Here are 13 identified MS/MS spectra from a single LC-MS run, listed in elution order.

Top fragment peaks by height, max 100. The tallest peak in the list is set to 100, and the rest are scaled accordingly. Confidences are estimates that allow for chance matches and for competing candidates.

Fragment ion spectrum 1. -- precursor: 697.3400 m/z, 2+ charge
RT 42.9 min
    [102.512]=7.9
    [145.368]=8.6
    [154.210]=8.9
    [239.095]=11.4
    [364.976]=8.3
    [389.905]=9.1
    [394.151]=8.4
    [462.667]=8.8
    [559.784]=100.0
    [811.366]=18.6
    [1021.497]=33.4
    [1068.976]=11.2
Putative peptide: STSPPLSYGQSNR
Est. probability: 0.90
Elemental formula: C58H92N18O22; Theoretical neutral mass: 1392.6634 Da; Matched intensity: 65%; Bonds covered: 3 of 12; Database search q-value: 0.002; Source protein: Prion-like (glutamine/asparagine-rich) domain bearing protein pqn-59 (pqn-59, O61708)
Interpreted peaks:
- y7, 811.366
- y9, 1021.497
- y10^2+, 559.784

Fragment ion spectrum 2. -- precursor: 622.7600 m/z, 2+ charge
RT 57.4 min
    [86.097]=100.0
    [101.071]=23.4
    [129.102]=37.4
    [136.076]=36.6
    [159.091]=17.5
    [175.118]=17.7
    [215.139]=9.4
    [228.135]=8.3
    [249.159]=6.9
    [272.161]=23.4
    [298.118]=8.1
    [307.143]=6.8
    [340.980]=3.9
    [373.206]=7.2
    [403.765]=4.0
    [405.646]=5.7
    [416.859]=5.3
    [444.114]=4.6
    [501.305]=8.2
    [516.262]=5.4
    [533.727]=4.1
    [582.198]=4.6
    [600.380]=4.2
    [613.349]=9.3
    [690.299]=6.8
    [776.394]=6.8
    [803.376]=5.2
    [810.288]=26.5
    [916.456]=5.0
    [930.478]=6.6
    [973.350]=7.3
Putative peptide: TGIYPMC[+57.0215]DC[+57.0215]K
Est. probability: 0.90
Elemental formula: C51H81N13O17S3; Theoretical neutral mass: 1243.5036 Da; Matched intensity: 58%; Bonds covered: 4 of 9; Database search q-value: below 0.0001; Source protein: Iron-binding zinc finger CDGSH type domain-containing protein (cisd-3.2, Q9BKQ9)
Interpreted peaks:
- y2, 307.143
- y4, 582.198
- y6, 810.288
- y6^2+, 405.646
- y7, 973.350
- b3, 272.161
- y1-18, 129.102
- imm L/I, 86.097
- imm Y, 136.076

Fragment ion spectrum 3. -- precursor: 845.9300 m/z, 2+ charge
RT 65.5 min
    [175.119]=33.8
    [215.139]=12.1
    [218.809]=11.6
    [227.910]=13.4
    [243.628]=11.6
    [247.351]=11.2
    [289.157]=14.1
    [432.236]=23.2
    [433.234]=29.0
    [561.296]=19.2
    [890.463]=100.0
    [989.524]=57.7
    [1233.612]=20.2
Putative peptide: LTDEDKVSIESAVER
Est. probability: 0.90
Elemental formula: C70H119N19O29; Theoretical neutral mass: 1689.8421 Da; Matched intensity: 62%; Bonds covered: 5 of 14; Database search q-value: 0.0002; Source protein: Endoplasmic reticulum chaperone BiP homolog (hsp-4, P20163)
Interpreted peaks:
- y1, 175.119
- y5, 561.296
- y8, 890.463
- y9, 989.524
- b2, 215.139

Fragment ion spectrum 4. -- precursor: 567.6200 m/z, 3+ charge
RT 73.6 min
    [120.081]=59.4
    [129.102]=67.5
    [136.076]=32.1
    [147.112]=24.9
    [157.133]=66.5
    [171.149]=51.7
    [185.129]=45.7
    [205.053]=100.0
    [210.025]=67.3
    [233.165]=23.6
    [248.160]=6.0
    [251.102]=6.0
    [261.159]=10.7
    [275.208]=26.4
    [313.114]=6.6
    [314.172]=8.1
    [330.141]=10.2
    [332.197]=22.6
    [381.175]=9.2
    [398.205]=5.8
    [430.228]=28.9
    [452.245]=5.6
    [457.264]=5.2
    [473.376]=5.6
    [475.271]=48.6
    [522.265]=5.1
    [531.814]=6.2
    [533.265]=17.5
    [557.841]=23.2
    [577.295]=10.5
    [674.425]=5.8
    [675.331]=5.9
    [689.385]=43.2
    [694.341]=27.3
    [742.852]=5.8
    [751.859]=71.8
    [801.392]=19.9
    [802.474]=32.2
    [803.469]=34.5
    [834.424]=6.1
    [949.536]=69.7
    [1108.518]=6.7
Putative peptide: VVDYTGDRTIEGFTK
Est. probability: 0.90
Elemental formula: C75H117N19O26; Theoretical neutral mass: 1699.8417 Da; Matched intensity: 33%; Bonds covered: 6 of 14; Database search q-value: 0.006; Source protein: Protein disulfide-isomerase 2 (pdi-2, Q17770)
Interpreted peaks:
- y1, 147.112
- y2, 248.160
- y4, 452.245
- y12^2+, 694.341
- y13^2+, 751.859
- y14^2+, 801.392
- b3, 314.172
- y1-18, 129.102
- y13-18^2+, 742.852
- a2, 171.149
- imm F, 120.081
- imm Y, 136.076
Apparently also in the isolation window: SNQILFPDAK, 2+, precursor 566.80. Ions: b3 330.141, y4 430.228, y5 577.295, y7 803.469

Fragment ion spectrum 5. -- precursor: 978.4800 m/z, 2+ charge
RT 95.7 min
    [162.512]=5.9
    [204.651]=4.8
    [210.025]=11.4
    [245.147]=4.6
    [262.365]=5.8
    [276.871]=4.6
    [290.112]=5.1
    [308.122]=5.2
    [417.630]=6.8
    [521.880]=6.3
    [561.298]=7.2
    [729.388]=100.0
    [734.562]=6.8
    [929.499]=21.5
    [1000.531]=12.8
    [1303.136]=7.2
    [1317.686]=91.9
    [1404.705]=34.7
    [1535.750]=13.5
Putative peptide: YGSIMSPGYATVPAPTTSR
Est. probability: 0.90
Elemental formula: C86H134N22O28S; Theoretical neutral mass: 1954.9459 Da; Matched intensity: 82%; Bonds covered: 8 of 18; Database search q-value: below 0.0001; Source protein: P-type domain-containing protein (aagr-2, Q21750)
Interpreted peaks:
- y5, 561.298
- y7, 729.388
- y9, 929.499
- y10, 1000.531
- y13, 1317.686
- y14, 1404.705
- y15, 1535.750
- b3, 308.122
- b3-18, 290.112

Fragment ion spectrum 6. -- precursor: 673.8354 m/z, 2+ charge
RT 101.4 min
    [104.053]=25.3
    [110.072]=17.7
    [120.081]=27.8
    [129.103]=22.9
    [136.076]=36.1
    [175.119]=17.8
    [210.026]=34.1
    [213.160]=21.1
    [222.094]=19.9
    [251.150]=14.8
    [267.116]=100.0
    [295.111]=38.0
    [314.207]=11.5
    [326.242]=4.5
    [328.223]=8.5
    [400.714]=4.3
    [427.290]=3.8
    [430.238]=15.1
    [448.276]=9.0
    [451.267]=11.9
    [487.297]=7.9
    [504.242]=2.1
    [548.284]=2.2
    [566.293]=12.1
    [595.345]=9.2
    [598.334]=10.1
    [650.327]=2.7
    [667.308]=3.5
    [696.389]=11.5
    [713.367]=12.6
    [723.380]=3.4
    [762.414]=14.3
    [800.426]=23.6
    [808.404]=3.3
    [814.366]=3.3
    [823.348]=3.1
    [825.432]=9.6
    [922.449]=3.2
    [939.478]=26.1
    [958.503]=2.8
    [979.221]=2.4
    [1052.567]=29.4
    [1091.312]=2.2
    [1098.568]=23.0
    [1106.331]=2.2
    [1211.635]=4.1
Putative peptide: MYLNETFSTLK
Est. probability: 0.99
Elemental formula: C61H95N13O19S; Theoretical neutral mass: 1345.6588 Da; Matched intensity: 52%; Bonds covered: 6 of 10; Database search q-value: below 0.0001; Source protein: Multifunctional protein pyr-1 (pyr-1, Q18990)
Interpreted peaks:
- y4, 448.276
- y5, 595.345
- y6, 696.389
- y7, 825.432
- y8, 939.478
- y9, 1052.567
- b2, 295.111
- y1-18, 129.103
- y7-17, 808.404
- y8-17, 922.449
- a2, 267.116
- imm M, 104.053
- imm F, 120.081
- imm Y, 136.076

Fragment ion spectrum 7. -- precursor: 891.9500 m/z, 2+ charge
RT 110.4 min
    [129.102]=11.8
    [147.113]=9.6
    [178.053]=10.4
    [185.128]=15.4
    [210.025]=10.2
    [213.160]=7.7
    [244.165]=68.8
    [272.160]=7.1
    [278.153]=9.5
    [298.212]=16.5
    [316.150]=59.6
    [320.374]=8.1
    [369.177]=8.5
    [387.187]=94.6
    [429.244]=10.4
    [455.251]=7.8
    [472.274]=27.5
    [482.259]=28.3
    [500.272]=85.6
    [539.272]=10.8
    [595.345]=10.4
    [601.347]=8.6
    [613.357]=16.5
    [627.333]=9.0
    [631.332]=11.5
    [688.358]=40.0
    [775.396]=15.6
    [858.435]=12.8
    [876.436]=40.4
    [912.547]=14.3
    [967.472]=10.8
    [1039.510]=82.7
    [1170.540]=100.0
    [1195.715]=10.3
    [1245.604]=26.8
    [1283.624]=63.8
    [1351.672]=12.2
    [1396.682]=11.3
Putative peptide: SDIALIMYTSGTTGQPK
Est. probability: 0.99
Elemental formula: C77H127N19O27S; Theoretical neutral mass: 1781.8870 Da; Matched intensity: 83%; Bonds covered: 12 of 16; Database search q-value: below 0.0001; Source protein: long-chain-fatty-acid--CoA ligase (acs-4, Q20121)
Interpreted peaks:
- y1, 147.113
- y2, 244.165
- y4, 429.244
- y6, 631.332
- y7, 688.358
- y8, 775.396
- y9, 876.436
- y10, 1039.510
- y11, 1170.540
- y12, 1283.624
- b3, 316.150
- b4, 387.187
- b5, 500.272
- b6, 613.357
- y1-18, 129.102
- y9-18, 858.435
- b4-18, 369.177
- b5-18, 482.259
- b6-18, 595.345
- a5, 472.274
- internal IA, 185.128
- internal IAL, 298.212

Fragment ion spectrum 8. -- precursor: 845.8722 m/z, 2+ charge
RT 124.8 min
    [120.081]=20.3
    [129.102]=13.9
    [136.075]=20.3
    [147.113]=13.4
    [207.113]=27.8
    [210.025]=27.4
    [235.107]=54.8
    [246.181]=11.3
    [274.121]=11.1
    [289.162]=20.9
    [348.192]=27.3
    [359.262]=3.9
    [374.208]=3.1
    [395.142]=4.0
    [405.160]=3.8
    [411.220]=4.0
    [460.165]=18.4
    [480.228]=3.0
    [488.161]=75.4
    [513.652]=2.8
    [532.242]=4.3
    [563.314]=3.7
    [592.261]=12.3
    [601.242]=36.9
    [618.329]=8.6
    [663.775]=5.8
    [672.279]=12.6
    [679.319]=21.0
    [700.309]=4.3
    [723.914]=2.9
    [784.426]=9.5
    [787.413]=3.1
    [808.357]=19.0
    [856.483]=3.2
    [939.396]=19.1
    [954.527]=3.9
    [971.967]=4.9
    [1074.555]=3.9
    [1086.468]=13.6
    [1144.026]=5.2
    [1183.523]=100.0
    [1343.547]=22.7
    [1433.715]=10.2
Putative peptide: AYIC[+57.0215]PFMEFQDGGR
Est. probability: 0.99
Elemental formula: C75H107N19O22S2; Theoretical neutral mass: 1689.7279 Da; Matched intensity: 59%; Bonds covered: 9 of 13; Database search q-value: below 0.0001; Source protein: Protein transport protein Sec24C (sec-24.1, Q19371)
Interpreted peaks:
- y3, 289.162
- y5, 532.242
- y6, 679.319
- y7, 808.357
- y8, 939.396
- y9, 1086.468
- y10, 1183.523
- y10^2+, 592.261
- y11, 1343.547
- y11^2+, 672.279
- b2, 235.107
- b3, 348.192
- a2, 207.113
- internal IC[+57.0215], 274.121
- internal C[+57.0215]PF, 405.160
- imm F, 120.081
- imm Y, 136.075

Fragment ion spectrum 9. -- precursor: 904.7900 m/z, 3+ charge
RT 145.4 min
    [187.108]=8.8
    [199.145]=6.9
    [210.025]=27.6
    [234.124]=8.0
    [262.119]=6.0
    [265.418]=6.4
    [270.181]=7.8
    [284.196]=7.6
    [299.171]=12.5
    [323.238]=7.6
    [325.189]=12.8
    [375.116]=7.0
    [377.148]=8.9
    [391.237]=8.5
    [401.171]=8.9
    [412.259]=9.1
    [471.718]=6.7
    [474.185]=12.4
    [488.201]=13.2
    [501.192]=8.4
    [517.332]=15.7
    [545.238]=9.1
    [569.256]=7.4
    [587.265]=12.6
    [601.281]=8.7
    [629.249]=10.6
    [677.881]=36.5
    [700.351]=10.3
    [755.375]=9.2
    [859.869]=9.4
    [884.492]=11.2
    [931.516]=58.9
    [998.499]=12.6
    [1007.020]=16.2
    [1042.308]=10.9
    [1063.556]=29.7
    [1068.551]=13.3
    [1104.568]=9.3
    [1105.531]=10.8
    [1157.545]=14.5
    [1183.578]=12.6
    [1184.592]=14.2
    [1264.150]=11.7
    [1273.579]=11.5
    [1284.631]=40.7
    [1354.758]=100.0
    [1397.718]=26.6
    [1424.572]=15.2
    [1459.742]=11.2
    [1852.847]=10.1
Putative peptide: VSDGDLINMEGNLPLNVGDEIKLEK
Est. probability: 0.90
Elemental formula: C116H194N30O42S; Theoretical neutral mass: 2711.3688 Da; Matched intensity: 46%; Bonds covered: 8 of 24; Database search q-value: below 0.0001; Source protein: Large ribosomal subunit protein bL21m (mrpl-21, Q6A575)
Interpreted peaks:
- y4, 517.332
- y8, 931.516
- y12, 1354.758
- y12^2+, 677.881
- y16^2+, 884.492
- y18^2+, 1007.020
- y19^2+, 1063.556
- b2, 187.108
- b5, 474.185
- b6, 587.265
- b7, 700.351
- y18-17^2+, 998.499
- b6-18, 569.256
- internal NLP, 325.189
- internal SDGD, 375.116

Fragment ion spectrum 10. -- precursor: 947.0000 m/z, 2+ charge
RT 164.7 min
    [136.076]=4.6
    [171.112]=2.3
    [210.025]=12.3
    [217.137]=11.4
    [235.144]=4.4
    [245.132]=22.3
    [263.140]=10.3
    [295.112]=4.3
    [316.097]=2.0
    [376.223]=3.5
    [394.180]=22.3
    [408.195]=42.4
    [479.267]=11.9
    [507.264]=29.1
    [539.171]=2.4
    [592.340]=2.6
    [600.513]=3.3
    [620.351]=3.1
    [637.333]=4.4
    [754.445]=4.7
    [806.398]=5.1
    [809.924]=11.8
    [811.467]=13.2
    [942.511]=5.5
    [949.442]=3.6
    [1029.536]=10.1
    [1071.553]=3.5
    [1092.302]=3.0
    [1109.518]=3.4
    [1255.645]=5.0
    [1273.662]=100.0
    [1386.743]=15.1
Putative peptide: IMYVIPFSMGPVGGPLSK
Est. probability: 0.90
Elemental formula: C89H141N19O22S2; Theoretical neutral mass: 1891.9940 Da; Matched intensity: 86%; Bonds covered: 8 of 17; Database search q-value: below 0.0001; Source protein: Phosphoenolpyruvate carboxykinase [GTP] (pck-2, O02286)
Interpreted peaks:
- y8, 754.445
- y9, 811.467
- y10, 942.511
- y11, 1029.536
- y13, 1273.662
- y13^2+, 637.333
- y14, 1386.743
- b2, 245.132
- b3, 408.195
- b4, 507.264
- b5, 620.351
- y13-18, 1255.645
- a2, 217.137
- a4, 479.267
- internal YV-28, 235.144
- internal YV, 263.140
- internal MY, 295.112
- internal YVI, 376.223
- internal MYV, 394.180
- imm Y, 136.076

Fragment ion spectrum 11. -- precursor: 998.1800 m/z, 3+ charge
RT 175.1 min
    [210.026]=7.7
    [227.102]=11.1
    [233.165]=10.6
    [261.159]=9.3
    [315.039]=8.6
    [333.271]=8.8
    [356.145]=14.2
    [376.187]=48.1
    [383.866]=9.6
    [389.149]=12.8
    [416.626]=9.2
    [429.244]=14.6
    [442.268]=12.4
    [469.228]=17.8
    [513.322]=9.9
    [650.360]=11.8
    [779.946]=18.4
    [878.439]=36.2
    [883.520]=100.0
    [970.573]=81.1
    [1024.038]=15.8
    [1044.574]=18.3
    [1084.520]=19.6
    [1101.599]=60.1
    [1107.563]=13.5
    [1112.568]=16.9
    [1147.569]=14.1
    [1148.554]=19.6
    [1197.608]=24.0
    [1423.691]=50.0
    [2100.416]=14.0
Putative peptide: IFDIC[+57.0215]LQGHLPEPEELMSPADNILLK
Est. probability: 0.90
Elemental formula: C134H214N32O41S2; Theoretical neutral mass: 2991.5086 Da; Matched intensity: 67%; Bonds covered: 8 of 25; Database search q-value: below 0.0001; Source protein: Glycogen [starch] synthase (gsy-1, Q9U2D9)
Interpreted peaks:
- y8, 883.520
- y8^2+, 442.268
- y9, 970.573
- y10, 1101.599
- b2, 261.159
- b3, 376.187
- b9, 1084.520
- b10, 1197.608
- b12, 1423.691
- y20-17^2+, 1107.563
- a2, 233.165
- internal PE, 227.102
- internal EPE, 356.145
- internal DIC[+57.0215], 389.149
- internal PEEL, 469.228

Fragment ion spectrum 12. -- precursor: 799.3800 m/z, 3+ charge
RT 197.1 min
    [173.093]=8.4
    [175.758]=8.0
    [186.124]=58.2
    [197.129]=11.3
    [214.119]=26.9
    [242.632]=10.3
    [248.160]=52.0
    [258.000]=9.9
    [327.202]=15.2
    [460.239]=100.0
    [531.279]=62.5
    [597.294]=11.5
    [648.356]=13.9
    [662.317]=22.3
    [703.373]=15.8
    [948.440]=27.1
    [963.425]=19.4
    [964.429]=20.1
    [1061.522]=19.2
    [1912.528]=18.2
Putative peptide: NVISSFQGMIDQLDWMAPDTK
Est. probability: 0.90
Elemental formula: C105H162N26O34S2; Theoretical neutral mass: 2395.1188 Da; Matched intensity: 78%; Bonds covered: 8 of 20; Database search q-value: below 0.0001; Source protein: Peptidase_M13_N domain-containing protein (nep-17, O45569)
Interpreted peaks:
- y2, 248.160
- y4, 460.239
- y5, 531.279
- y6, 662.317
- y8, 963.425
- y16^2+, 948.440
- b2, 214.119
- b3, 327.202
- y3-18^2+, 173.093
- a2, 186.124
- y8 13C, 964.429

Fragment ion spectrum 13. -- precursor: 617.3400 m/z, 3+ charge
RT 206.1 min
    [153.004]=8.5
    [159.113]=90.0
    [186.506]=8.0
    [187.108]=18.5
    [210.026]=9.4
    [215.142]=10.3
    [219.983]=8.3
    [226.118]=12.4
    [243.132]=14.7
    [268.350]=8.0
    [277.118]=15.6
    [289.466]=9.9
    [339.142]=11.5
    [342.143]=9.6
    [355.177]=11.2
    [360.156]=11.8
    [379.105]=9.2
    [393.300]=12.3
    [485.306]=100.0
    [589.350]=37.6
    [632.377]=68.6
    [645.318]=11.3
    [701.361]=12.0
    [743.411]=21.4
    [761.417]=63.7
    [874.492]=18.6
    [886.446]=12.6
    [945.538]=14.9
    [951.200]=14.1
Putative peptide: SVFETVLEALEFPQIK
Est. probability: 0.90
Elemental formula: C87H136N18O26; Theoretical neutral mass: 1848.9873 Da; Matched intensity: 69%; Bonds covered: 6 of 15; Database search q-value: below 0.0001; Source protein: Probable ATP-citrate synthase (acly-1, P53585)
Interpreted peaks:
- y4, 485.306
- y5, 632.377
- y6, 761.417
- y7, 874.492
- y8, 945.538
- b2, 187.108
- y6-18, 743.411
- b6-18, 645.318
- a2, 159.113
- internal PQ, 226.118
- internal LE, 243.132
- internal FE, 277.118

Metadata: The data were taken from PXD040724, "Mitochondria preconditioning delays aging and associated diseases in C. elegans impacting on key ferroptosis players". The sample was sourced from Caenorhabditis elegans. Experimental condition: material: whole worms; extract: tryptic digest of worm lysate. Enzymatic digestion was performed using trypsin. Analysis was carried out on Q Exactive.